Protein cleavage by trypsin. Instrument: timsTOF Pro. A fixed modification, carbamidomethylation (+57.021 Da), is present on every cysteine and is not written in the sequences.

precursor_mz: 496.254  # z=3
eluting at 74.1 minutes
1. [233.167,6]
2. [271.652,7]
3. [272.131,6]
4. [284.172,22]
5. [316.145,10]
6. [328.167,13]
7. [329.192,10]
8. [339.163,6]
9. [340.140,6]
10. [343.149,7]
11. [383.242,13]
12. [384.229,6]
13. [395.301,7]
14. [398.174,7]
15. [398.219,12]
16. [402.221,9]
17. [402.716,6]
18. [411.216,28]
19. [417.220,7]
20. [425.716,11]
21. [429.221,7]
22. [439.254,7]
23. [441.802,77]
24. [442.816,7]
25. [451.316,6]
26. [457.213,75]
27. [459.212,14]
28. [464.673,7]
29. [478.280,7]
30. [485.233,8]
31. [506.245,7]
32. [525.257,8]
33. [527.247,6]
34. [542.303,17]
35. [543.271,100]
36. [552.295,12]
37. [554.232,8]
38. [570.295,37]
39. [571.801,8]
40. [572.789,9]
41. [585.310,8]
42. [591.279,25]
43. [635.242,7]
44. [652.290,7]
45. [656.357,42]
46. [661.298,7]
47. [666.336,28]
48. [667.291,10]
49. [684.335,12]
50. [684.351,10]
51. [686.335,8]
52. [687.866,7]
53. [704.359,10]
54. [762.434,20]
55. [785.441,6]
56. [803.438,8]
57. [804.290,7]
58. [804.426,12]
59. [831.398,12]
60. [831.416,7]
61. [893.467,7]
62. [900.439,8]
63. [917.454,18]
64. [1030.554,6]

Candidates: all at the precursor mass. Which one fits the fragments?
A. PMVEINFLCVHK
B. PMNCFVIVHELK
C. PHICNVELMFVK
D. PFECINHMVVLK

Final answer: A, PMVEINFLCVHK.

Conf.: confident, 99%
Peak annotations: 284.172 y2; 328.167 b3; 383.242 y3; 402.221 y6++; 429.221 a4; 457.213 b4; 542.303 a5; 543.271 y4; 552.295 b5-H2O; 570.295 b5; 656.357 y5; 666.336 b6-H2O; 684.335 b6; 803.438 y6; 831.416 b7; 900.439 y7-NH3; 917.454 y7; 1030.554 y8